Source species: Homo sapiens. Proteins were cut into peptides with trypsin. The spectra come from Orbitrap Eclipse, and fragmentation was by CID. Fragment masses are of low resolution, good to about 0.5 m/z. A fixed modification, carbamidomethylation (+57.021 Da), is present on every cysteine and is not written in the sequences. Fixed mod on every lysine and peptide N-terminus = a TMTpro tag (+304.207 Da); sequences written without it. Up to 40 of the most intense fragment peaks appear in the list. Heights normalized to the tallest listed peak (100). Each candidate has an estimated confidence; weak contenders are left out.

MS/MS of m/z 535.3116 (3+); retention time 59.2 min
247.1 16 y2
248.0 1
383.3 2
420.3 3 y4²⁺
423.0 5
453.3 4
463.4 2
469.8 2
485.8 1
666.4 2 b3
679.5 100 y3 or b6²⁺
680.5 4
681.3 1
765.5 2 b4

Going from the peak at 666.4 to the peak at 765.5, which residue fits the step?
The spacing of 99.1 matches valine (V), whose residue mass is 99.1.

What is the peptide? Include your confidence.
{"YVVVCKPM": "almost certain"}